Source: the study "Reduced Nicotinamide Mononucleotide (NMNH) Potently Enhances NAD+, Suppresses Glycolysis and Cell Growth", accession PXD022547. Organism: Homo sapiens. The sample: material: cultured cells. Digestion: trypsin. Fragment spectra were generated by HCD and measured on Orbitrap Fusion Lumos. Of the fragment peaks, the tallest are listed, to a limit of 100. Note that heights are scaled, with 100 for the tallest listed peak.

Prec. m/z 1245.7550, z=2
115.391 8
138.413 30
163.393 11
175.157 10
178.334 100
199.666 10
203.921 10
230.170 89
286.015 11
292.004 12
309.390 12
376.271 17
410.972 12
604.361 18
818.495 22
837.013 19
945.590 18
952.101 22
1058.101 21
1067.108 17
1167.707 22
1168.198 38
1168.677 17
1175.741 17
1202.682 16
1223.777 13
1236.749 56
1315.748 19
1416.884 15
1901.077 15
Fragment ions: y1 +K(tmt) (376.271), y3 +NN (604.361), y5 +TL (818.495), y6 +K(tmt) (1175.741), y8 +QI (1416.884), y10(2+) +K(tmt)E (952.101), b4 (945.590), b6 +EQ (1202.682), b7 +I (1315.748), b8(2+) +K(tmt) (837.013), prec-18(2+) (1236.749), tag ion (230.170)
Assignment: (tmt)-TQEK(tmt)EQIK(tmt)TLNNK(tmt) 0.99
Calculated mass: 2489.4989 Da
Precursor mass error: -1.4 ppm
Matched intensity: 47%
Bond coverage: 8 of 12
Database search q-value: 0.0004
From protein: Keratin, type II cytoskeletal 8 (KRT8, P05787)
Organism: Homo sapiens
Observed mass: 2489.495 Da